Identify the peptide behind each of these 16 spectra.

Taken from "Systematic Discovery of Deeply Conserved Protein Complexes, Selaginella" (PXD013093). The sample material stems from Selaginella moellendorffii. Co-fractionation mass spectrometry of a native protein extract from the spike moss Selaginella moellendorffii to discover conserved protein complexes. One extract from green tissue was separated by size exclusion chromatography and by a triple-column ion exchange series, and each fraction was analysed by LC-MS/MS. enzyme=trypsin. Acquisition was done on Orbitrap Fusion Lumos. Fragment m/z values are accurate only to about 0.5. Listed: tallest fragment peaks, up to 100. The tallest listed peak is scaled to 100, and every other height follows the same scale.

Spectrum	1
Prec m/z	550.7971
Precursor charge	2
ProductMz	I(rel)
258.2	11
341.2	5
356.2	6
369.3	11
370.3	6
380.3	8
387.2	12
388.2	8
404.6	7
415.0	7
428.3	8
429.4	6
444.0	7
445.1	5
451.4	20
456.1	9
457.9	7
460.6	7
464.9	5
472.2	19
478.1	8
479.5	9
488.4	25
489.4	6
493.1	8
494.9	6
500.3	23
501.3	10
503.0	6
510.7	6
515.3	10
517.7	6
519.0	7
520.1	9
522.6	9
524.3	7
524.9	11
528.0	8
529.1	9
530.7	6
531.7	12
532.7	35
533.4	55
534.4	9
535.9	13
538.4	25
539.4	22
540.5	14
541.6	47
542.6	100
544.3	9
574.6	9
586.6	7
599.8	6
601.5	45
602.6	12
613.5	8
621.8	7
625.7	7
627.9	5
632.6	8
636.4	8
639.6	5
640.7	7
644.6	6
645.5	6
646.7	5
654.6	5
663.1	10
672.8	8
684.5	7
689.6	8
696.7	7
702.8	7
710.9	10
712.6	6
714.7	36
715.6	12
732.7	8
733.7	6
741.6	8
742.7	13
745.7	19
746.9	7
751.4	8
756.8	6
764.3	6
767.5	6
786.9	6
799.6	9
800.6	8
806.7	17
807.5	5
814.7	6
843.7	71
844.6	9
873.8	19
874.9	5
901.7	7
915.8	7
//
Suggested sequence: WAEIINQAR
Confidence in the match: 0.95
Matched intensity: 27%; Observed mass: 1099.580 Da
Peak assignments: 258.2 b2, 369.3 b3-H2O, 387.2 b3, 488.4 y4, 489.4 y4 M+1, 500.3 b4, 541.6 prec-H2O^2+, 601.5 y5, 602.6 y5 M+1, 613.5 b5, 714.7 y6, 715.6 y6 M+1, 843.7 y7, 844.6 y7 M+1

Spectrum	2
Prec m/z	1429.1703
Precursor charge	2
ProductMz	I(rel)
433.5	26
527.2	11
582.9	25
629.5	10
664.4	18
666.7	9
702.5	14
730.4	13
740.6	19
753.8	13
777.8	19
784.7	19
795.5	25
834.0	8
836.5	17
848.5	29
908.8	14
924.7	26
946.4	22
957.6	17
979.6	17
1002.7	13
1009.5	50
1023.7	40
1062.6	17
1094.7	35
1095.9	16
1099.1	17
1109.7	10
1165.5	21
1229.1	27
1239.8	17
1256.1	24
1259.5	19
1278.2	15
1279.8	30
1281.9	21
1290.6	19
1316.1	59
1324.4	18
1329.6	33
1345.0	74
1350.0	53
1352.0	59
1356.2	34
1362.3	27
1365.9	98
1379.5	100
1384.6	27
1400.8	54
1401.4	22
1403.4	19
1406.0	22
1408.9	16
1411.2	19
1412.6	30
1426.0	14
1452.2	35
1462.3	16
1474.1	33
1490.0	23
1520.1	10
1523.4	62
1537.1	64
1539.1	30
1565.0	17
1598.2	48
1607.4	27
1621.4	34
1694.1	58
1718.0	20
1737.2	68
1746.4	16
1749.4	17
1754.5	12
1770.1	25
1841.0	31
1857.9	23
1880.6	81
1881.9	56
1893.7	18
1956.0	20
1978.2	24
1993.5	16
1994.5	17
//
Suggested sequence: YGEDLESALSVEDVANAAVFLASEDSR
Confidence in the match: 0.90
Matched intensity: 11%; Observed mass: 2856.326 Da
Peak assignments: 664.4 y6, 924.7 y8, 1023.7 y9, 1094.7 y10, 1095.9 y10 M+1, 1165.5 y11, 1279.8 y12, 1408.9 b13, 1565.0 y15, 1694.1 y16

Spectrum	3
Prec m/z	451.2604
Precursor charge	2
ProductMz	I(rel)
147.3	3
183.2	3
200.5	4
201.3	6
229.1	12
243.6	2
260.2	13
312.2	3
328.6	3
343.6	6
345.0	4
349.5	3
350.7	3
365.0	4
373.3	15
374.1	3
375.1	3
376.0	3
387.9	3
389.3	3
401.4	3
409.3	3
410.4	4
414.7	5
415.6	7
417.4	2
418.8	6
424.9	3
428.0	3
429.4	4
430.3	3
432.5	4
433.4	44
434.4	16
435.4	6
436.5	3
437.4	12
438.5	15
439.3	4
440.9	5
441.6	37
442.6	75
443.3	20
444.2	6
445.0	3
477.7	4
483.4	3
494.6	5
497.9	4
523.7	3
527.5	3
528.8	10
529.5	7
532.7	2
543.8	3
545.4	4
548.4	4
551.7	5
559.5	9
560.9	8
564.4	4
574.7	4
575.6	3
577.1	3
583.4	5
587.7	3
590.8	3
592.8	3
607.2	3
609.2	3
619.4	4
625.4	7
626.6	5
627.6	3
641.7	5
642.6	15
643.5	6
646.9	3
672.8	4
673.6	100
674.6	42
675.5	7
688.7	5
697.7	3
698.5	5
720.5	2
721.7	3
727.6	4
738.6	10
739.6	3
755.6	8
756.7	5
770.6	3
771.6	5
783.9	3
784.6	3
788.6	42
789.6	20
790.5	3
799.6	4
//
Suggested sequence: LDNWLLK
Confidence in the match: 0.99
Matched intensity: 47%; Observed mass: 900.506 Da
Peak assignments: 147.3 y1, 201.3 a2, 229.1 b2, 260.2 y2, 373.3 y3, 442.6 prec-H2O^2+, 529.5 b4, 559.5 y4, 642.6 b5, 643.5 b5 M+1, 673.6 y5, 674.6 y5 M+1, 738.6 b6-NH3, 739.6 b6-NH3 M+1, 755.6 b6, 788.6 y6, 789.6 y6 M+1

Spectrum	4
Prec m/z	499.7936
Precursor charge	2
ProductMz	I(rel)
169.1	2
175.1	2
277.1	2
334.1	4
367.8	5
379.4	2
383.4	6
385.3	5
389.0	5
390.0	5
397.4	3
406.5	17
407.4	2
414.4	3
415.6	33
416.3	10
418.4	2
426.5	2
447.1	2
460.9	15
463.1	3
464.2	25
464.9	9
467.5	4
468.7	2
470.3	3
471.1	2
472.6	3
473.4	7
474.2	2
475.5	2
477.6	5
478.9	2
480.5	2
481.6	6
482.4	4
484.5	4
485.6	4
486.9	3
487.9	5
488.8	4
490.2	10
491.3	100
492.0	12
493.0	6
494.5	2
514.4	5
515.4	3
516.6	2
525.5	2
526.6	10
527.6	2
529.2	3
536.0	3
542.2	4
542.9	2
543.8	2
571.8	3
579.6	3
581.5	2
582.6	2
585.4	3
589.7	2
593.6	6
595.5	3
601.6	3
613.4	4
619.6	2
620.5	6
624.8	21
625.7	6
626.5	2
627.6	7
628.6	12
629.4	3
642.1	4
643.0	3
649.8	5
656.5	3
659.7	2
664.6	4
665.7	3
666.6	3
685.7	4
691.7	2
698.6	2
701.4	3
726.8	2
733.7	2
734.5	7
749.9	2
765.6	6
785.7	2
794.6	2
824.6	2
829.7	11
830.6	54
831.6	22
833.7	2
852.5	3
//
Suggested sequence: APPLFGLQR
Confidence in the match: 0.99
Matched intensity: 32%; Observed mass: 997.573 Da
Peak assignments: 379.4 b4, 473.4 y4, 491.3 prec-H2O^2+, 526.6 b5, 527.6 b5 M+1, 620.5 y5, 824.6 b8, 830.6 y7, 831.6 y7 M+1

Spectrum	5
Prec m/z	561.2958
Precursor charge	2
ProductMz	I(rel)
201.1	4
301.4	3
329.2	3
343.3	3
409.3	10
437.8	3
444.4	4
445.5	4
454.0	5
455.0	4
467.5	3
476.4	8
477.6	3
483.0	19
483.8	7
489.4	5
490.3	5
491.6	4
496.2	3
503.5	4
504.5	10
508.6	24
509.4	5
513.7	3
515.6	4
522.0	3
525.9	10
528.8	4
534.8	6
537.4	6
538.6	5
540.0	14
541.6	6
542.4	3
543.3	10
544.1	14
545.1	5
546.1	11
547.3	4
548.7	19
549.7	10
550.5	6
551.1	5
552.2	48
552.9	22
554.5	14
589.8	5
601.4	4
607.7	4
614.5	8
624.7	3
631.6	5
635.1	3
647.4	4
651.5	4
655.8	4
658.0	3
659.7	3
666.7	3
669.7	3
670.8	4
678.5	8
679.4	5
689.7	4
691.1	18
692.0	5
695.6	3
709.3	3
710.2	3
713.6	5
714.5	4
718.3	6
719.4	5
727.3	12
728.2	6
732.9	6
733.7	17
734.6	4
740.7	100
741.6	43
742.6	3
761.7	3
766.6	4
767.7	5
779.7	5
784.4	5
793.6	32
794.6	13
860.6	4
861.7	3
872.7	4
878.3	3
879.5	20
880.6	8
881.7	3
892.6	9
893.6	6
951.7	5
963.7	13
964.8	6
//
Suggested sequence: ASAVDAVVFDK
Confidence in the match: 0.99
Matched intensity: 25%; Observed mass: 1120.577 Da
Peak assignments: 301.4 a4, 409.3 y3, 508.6 y4, 509.4 y4 M+1, 525.9 y10^2+, 552.2 prec-H2O^2+, 614.5 b7, 678.5 y6, 679.4 y6 M+1, 713.6 b8, 793.6 y7, 794.6 y7 M+1, 860.6 b9, 861.7 b9 M+1, 892.6 y8, 893.6 y8 M+1, 963.7 y9, 964.8 y9 M+1

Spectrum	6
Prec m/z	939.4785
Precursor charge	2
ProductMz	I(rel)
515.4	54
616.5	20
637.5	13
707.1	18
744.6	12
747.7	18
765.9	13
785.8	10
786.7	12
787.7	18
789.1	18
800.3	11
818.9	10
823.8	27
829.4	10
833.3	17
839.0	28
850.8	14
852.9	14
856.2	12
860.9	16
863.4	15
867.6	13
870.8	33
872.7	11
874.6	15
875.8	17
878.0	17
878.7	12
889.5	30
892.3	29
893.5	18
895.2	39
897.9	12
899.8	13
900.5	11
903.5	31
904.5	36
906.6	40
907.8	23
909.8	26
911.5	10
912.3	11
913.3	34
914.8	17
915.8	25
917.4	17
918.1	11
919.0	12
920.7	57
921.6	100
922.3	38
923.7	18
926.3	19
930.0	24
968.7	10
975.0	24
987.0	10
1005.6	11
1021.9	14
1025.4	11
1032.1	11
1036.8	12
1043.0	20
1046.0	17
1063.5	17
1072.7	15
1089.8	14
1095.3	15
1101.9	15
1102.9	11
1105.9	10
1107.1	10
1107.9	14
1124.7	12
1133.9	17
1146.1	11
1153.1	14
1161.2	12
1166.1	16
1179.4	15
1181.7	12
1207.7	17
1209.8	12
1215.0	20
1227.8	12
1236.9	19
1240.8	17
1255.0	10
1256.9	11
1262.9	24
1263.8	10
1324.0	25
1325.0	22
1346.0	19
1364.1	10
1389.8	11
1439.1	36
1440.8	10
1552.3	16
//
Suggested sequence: TPQIDSFDTSGITPGTLK
Confidence in the match: 0.99
Matched intensity: 16%; Observed mass: 1876.942 Da
Peak assignments: 515.4 y5, 616.5 y6, 786.7 y8, 904.5 b8, 975.0 y10, 1005.6 b9, 1089.8 y11, 1236.9 y12, 1262.9 b12, 1263.8 b12 M+1, 1324.0 y13, 1325.0 y13 M+1, 1439.1 y14

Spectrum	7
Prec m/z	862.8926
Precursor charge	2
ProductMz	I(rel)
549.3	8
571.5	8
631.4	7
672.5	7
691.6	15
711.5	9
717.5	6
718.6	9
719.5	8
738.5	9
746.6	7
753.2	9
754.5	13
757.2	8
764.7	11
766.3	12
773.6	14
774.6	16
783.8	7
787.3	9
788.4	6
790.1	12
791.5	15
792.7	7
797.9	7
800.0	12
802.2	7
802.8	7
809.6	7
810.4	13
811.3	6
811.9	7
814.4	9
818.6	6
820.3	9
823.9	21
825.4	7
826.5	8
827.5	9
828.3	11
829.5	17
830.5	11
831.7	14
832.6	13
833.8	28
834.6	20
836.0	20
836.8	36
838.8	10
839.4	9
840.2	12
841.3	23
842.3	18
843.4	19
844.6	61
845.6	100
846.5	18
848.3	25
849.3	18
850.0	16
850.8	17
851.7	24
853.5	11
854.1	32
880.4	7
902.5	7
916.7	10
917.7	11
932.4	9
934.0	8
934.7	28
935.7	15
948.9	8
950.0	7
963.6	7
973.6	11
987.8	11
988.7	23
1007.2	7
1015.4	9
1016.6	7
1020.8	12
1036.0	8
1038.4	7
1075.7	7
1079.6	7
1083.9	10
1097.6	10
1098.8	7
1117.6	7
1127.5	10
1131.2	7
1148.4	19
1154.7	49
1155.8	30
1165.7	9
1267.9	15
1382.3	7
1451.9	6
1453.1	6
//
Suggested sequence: GGNGGDIGYAGDDGTITGK
Confidence in the match: 0.90
Matched intensity: 12%; Observed mass: 1723.771 Da
Peak assignments: 549.3 y11^2+, 791.5 b9, 854.1 prec-H2O^2+, 902.5 b11-NH3, 1079.6 y11-H2O, 1097.6 y11, 1098.8 y11 M+1, 1154.7 y12, 1155.8 y12 M+1

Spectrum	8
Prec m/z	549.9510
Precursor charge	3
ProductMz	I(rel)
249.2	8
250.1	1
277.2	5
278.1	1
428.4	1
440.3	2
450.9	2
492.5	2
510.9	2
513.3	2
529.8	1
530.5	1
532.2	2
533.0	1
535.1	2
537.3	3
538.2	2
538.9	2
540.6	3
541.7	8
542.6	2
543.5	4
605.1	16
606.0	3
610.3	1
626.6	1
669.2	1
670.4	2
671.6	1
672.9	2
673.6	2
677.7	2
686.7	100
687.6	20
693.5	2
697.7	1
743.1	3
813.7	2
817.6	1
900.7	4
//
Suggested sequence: YIYPNEELLSAHAK
Confidence in the match: 0.90
Matched intensity: 61%; Observed mass: 1646.831 Da
Peak assignments: 249.2 a2, 277.2 b2, 513.3 y5, 537.3 b4, 605.1 y11^2+, 686.7 y12^2+

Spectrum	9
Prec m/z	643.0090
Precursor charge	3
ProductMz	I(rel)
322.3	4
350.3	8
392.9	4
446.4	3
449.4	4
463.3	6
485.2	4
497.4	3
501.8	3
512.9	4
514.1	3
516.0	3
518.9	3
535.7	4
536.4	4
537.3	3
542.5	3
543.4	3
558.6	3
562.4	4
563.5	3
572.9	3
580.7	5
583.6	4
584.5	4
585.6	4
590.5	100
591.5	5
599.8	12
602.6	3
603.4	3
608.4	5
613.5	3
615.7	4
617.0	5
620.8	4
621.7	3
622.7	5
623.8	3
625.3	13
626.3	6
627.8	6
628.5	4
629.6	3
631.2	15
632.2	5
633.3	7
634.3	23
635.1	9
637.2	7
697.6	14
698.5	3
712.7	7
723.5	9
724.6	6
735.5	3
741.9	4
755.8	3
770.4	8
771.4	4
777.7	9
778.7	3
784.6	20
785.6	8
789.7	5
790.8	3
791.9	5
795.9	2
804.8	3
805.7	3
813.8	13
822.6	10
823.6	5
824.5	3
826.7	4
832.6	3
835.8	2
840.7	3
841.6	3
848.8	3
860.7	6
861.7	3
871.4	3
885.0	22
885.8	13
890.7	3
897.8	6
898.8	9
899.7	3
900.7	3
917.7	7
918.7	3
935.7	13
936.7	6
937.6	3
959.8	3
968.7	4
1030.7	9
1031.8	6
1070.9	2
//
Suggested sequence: MGLSDKDIVALSGGHTIGR
Confidence in the match: 0.99
Matched intensity: 31%; Observed mass: 1926.005 Da
Peak assignments: 446.4 y4, 590.5 y12^2+, 599.8 y18^3+, 697.6 y7, 698.5 y7 M+1, 784.6 y8, 785.6 y8 M+1, 813.8 y16^2+, 898.8 y18^2+, 959.8 b9, 968.7 y10, 1030.7 b10, 1031.8 b10 M+1

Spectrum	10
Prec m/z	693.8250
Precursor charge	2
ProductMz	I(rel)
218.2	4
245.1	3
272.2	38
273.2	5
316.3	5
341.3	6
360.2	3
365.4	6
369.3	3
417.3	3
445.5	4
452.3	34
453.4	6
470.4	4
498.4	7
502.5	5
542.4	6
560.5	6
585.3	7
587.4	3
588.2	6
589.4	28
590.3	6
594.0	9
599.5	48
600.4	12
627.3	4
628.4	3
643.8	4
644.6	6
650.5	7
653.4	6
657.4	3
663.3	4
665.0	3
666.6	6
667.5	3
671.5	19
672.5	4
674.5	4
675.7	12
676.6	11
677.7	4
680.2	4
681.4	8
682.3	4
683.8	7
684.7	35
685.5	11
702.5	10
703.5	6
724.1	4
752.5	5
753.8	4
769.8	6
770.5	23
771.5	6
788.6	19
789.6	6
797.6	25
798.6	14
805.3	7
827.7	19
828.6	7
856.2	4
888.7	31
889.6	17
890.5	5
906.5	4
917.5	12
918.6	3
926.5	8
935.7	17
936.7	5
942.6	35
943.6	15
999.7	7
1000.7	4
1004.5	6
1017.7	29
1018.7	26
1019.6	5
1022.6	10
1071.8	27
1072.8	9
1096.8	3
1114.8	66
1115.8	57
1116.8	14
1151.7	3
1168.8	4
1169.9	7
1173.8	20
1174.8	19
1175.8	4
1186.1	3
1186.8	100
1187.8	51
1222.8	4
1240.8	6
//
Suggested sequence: SLDEDEVFSFAK
Confidence in the match: 0.99
Matched intensity: 47%; Observed mass: 1385.635 Da
Peak assignments: 365.4 y3, 445.5 b4, 452.3 y4, 453.4 y4 M+1, 542.4 b5-H2O, 560.5 b5, 594.0 y10^2+, 599.5 y5, 600.4 y5 M+1, 650.5 y11^2+, 671.5 b6-H2O, 672.5 b6-H2O M+1, 684.7 prec-H2O^2+, 770.5 b7-H2O, 771.5 b7-H2O M+1, 788.6 b7, 789.6 b7 M+1, 827.7 y7, 828.6 y7 M+1, 917.5 b8-H2O, 918.6 b8-H2O M+1, 935.7 b8, 936.7 b8 M+1, 942.6 y8, 943.6 y8 M+1, 1022.6 b9, 1071.8 y9, 1072.8 y9 M+1, 1151.7 b10-H2O, 1168.8 y10-H2O, 1186.8 y10, 1187.8 y10 M+1, 1222.8 b11-H2O, 1240.8 b11

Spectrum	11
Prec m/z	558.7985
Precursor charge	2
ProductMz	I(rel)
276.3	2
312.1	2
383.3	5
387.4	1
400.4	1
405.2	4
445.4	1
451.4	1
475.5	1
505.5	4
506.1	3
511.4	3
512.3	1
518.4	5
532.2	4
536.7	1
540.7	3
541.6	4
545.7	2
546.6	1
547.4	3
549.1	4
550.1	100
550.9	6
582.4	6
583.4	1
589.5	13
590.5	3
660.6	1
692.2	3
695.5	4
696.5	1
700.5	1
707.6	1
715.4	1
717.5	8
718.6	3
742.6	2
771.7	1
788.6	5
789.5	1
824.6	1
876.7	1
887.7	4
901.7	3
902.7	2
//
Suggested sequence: QSLAQALEEK
Confidence in the match: 0.99
Matched intensity: 73%; Observed mass: 1115.582 Da
Peak assignments: 383.3 b4-NH3, 405.2 y3, 511.4 b5-NH3, 512.3 b5-NH3 M+1, 518.4 y4, 550.1 prec-H2O^2+, 582.4 b6-NH3, 583.4 b6-NH3 M+1, 589.5 y5, 590.5 y5 M+1, 695.5 b7-NH3, 696.5 b7-NH3 M+1, 717.5 y6, 718.6 y6 M+1, 788.6 y7, 789.5 y7 M+1, 901.7 y8, 902.7 y8 M+1

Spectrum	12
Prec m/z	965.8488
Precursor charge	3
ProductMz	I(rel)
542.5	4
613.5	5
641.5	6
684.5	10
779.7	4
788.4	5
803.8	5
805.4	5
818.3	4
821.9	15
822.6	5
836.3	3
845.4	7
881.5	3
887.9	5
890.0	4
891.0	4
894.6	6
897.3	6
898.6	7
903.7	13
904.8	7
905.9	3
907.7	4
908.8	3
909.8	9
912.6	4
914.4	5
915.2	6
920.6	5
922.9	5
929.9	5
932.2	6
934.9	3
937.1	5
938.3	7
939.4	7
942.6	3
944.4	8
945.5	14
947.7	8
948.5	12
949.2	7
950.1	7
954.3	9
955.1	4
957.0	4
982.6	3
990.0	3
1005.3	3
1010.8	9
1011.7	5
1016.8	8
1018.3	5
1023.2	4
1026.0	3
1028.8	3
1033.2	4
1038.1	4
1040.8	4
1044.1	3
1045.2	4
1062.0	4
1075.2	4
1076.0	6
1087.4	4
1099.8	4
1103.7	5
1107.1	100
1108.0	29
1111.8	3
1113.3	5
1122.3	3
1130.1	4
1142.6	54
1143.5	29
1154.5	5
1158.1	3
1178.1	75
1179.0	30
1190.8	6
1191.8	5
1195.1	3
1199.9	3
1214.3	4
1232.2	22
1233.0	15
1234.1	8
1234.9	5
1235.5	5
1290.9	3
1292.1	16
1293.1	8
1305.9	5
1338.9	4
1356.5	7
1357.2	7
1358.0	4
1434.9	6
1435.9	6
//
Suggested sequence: ALEDLAAPLIAFLQNPQM[Oxidation]TAELKPER
Confidence in the match: 0.90
Matched intensity: 15%; Observed mass: 2894.525 Da
Peak assignments: 684.5 b7, 903.7 b17^2+, 909.8 y15^2+, 1178.1 y21^2+, 1292.1 y23^2+, 1338.9 b13

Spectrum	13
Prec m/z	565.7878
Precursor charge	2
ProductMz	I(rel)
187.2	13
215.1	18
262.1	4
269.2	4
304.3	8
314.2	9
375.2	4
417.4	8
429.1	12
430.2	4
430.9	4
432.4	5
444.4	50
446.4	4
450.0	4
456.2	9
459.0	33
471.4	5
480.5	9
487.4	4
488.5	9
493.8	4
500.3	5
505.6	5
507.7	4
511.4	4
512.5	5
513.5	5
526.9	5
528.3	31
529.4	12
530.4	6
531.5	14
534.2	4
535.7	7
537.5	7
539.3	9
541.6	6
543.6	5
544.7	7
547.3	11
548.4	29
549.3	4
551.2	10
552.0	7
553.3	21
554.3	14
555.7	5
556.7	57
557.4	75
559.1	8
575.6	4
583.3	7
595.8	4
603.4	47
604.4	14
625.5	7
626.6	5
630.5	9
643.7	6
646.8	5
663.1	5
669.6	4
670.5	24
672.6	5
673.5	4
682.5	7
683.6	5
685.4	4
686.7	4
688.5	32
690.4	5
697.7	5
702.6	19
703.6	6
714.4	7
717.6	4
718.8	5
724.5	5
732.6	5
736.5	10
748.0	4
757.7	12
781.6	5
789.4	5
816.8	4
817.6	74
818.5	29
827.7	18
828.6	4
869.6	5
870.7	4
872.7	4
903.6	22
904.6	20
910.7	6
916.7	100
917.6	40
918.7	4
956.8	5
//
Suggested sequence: DVVDVDAIER
Confidence in the match: 0.99
Matched intensity: 46%; Observed mass: 1129.561 Da
Peak assignments: 187.2 a2, 215.1 b2, 304.3 y2, 314.2 b3, 417.4 y3, 429.1 b4, 430.2 b4 M+1, 459.0 y8^2+, 488.5 y4, 528.3 b5, 529.4 b5 M+1, 556.7 prec-H2O^2+, 603.4 y5, 604.4 y5 M+1, 702.6 y6, 703.6 y6 M+1, 714.4 b7, 817.6 y7, 818.5 y7 M+1, 827.7 b8, 828.6 b8 M+1, 916.7 y8, 917.6 y8 M+1

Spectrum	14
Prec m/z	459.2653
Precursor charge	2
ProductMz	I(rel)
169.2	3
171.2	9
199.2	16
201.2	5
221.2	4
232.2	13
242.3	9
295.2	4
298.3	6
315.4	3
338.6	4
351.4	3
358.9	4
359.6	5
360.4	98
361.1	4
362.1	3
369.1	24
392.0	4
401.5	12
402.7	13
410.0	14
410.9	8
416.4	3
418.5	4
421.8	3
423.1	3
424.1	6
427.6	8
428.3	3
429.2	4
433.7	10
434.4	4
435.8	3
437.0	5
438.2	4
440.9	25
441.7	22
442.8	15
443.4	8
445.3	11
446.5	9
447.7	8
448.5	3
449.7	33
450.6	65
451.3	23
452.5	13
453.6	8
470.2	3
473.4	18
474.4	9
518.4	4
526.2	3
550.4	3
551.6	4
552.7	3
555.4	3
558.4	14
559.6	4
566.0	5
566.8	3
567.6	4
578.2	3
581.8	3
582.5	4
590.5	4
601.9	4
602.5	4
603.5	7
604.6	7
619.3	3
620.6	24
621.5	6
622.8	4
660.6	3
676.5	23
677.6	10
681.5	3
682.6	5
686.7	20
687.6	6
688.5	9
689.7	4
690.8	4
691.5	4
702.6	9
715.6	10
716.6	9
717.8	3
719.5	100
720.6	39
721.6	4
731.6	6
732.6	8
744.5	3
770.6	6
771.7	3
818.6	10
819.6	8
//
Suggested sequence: VVVM[Oxidation]LQGR
Confidence in the match: 0.99
Matched intensity: 46%; Observed mass: 916.516 Da
Peak assignments: 171.2 a2, 199.2 b2, 232.2 y2, 298.3 b3, 360.4 y3, 410.0 y7^2+, 445.3 b4, 450.6 prec-H2O^2+, 473.4 y4, 558.4 b5, 559.6 b5 M+1, 620.6 y5, 621.5 y5 M+1, 686.7 b6, 687.6 b6 M+1, 719.5 y6, 720.6 y6 M+1, 818.6 y7

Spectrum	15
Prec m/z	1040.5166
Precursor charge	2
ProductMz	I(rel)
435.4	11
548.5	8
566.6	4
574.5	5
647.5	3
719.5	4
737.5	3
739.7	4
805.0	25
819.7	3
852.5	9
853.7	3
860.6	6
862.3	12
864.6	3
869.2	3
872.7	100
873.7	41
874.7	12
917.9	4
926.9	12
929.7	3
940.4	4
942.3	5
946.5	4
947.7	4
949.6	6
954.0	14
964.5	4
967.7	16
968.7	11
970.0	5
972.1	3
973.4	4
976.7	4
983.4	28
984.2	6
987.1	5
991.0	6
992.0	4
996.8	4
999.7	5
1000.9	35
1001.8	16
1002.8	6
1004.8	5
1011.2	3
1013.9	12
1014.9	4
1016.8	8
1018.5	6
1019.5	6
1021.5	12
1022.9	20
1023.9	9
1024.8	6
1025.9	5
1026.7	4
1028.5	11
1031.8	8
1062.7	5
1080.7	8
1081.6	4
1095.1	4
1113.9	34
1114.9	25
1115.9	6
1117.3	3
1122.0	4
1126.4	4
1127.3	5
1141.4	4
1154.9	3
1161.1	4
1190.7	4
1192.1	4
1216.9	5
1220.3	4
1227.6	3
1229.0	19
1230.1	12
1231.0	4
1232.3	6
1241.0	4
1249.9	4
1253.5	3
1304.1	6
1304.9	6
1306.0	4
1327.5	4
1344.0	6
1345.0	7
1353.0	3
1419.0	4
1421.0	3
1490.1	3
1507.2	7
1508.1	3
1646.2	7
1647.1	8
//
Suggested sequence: DIEDTYDDIKPGAVIPYR
Confidence in the match: 0.99
Matched intensity: 53%; Observed mass: 2079.019 Da
Peak assignments: 435.4 y3, 548.5 y4, 574.5 b5, 647.5 y5, 719.5 b6-H2O, 737.5 b6, 852.5 b7, 853.7 b7 M+1, 862.3 y15^2+, 872.7 y8, 873.7 y8 M+1, 926.9 y16^2+, 949.6 b8-H2O, 954.0 b17^2+, 967.7 b8, 968.7 b8 M+1, 983.4 y17^2+, 1000.9 y9, 1001.8 y9 M+1, 1062.7 b9-H2O, 1080.7 b9, 1081.6 b9 M+1, 1113.9 y10, 1114.9 y10 M+1, 1190.7 b10-H2O, 1229.0 y11, 1230.1 y11 M+1, 1344.0 y12

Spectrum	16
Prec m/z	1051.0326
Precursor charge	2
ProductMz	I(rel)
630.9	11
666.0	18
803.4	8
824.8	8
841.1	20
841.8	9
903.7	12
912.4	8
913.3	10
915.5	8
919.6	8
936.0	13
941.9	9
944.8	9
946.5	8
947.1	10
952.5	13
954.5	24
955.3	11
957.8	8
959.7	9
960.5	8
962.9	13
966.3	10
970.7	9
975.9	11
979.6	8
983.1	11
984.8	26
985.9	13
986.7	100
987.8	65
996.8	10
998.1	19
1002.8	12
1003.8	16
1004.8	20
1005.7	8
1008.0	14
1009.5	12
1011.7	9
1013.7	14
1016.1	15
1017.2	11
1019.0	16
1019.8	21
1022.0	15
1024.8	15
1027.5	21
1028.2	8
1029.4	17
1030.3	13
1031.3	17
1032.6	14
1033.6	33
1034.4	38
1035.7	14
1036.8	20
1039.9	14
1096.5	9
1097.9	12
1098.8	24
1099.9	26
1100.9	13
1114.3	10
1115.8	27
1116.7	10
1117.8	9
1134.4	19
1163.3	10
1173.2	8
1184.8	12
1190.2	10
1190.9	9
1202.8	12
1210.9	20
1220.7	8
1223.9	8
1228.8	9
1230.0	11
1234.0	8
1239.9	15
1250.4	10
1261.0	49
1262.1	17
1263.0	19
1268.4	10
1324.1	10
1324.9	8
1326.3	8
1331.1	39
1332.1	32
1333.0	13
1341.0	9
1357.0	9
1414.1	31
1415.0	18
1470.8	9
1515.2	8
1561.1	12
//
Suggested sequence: YTYLFGQELPGDILQSEK
Confidence in the match: 0.90
Matched intensity: 21%; Observed mass: 2100.051 Da
Peak assignments: 986.7 y9, 987.8 y9 M+1, 1002.8 b8, 1099.9 y10, 1100.9 y10 M+1, 1115.8 b9, 1116.7 b9 M+1, 1228.8 y11, 1357.0 y12, 1414.1 y13, 1415.0 y13 M+1, 1561.1 y14